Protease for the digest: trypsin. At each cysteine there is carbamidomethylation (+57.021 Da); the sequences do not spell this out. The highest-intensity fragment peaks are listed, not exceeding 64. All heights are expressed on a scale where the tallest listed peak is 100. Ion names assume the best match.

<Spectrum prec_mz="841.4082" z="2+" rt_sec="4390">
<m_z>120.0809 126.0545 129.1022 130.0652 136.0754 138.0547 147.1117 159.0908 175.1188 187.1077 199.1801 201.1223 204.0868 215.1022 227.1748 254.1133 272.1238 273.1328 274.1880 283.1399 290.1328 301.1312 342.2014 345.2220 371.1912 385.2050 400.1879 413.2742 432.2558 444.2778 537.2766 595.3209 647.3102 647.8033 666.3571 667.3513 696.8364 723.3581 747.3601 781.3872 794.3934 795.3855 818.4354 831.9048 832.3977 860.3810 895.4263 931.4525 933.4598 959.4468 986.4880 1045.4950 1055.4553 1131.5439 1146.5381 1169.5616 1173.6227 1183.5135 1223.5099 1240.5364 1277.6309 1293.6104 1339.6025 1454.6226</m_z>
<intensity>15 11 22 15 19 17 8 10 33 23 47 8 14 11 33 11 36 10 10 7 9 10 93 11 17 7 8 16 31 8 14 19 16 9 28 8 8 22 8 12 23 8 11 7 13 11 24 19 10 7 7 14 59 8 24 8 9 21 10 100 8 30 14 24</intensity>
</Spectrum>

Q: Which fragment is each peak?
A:
175.12 y1 +R
537.28 y5
723.36 y6 +W
794.39 y7 +A
931.45 y8 +H
1045.50 y9 +N
1146.54 y10 +T
1293.61 y11 +F
647.31 y11²⁺
696.84 y12²⁺ +V
747.36 y13²⁺ +T
290.13 b3 +STT
959.45 b9
272.12 b3-H2O
371.19 b4-H2O
832.40 prec-H2O²⁺
120.08 F immonium
159.09 W immonium

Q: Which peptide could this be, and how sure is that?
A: STTVFTNHAWGSAFR
Probability: 99%

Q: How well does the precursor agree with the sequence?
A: Since the calculated m/z is 841.4077, the error works out to +0.6 ppm.